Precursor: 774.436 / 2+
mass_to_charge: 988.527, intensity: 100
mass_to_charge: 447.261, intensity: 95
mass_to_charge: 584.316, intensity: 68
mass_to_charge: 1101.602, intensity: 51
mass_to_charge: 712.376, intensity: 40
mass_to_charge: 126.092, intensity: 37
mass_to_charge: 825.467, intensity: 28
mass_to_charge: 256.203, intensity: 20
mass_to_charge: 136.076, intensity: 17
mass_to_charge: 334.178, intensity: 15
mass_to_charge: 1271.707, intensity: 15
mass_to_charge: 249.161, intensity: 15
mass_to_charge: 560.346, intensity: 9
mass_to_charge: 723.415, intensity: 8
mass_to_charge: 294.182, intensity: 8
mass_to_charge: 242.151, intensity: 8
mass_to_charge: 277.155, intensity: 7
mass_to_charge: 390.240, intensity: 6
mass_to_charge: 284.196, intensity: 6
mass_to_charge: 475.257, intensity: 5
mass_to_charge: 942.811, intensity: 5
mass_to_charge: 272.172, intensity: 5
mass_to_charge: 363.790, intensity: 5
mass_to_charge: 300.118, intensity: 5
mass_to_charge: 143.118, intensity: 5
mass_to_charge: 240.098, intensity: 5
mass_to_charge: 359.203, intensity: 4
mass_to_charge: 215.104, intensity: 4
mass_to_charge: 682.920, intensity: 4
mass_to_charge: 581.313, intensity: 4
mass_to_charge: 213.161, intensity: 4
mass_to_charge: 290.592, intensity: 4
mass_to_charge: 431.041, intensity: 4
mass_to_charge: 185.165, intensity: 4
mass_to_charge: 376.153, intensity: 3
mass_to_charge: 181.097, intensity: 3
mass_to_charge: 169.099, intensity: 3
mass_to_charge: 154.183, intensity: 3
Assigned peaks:
* 272.17 = y2+ +PR
* 359.20 = y3+ +S
* 584.32 = y5+ +PQ
* 712.38 = y6+ +Q
* 825.47 = y7+ +I
* 988.53 = y8+ +Y
* 1101.60 = y9+ +I
* 1271.71 = y10+ +K(ac)
* 277.16 = b2+ +LY
* 447.26 = b3+ +K(ac)
* 560.35 = b4+ +I
* 723.42 = b5+ +Y
* 249.16 = a2+
* 242.15 = internal IQ
* 256.20 = internal K(ac)I-CO
* 284.20 = internal K(ac)I
* 334.18 = internal YK(ac)
* 390.24 = internal IYI
* 126.09 = imm K(ac)-NH3
* 136.08 = imm Y
* 143.12 = imm K(ac)
Putative IDs:
* LYK(ac)IYIQPQSPR (moderate)
* (ac)-LYKIYIQPQSPR (very low)
Protein match: Regulator of G-protein signaling 13 (RGS13, O14921); Measured neutral mass: 1546.857 Da

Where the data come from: Sample organism: Homo sapiens. Proteolysis: trypsin. Fragmentation was carried out by HCD.